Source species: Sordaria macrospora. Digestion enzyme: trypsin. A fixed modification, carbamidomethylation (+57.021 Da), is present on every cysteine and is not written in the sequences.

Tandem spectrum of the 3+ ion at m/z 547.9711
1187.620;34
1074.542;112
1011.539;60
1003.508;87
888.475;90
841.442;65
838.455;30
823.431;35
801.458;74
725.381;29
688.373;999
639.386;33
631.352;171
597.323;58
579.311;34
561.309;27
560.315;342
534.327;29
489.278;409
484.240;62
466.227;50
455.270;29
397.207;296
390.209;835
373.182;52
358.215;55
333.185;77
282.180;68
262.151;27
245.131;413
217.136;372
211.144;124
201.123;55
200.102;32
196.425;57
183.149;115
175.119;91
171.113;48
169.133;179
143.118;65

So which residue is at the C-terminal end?
R, that is, arginine.

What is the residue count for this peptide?
Peptide length = 17 residues.

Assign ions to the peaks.
ion	m/z
y1	175.12
y2	262.15
y3	333.19
y4	390.21
y5	489.28
y6	560.32
y7	631.35
y8	688.37
y9	801.46
y10	888.48
y11	1003.51
y12	1074.54
y13	1187.62
b2	245.13
b3	358.22
b4	455.27
b6	639.39
b8	841.44
b10	1011.54
y4-NH3	373.18
b8-H2O	823.43
a2	217.14
LG-CO internal	143.12
LG internal	171.11
LP-CO internal	183.15
GAA internal	200.10
SL internal	201.12
LP internal	211.14
PLA internal	282.18
PLAD internal	397.21
PLADS internal	484.24
PLADSL internal	597.32

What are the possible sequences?
IMLPLADSLGAAVGASR
Estimated probability: 99%

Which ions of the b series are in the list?
b2, b3, b4, b6, b8 and b10.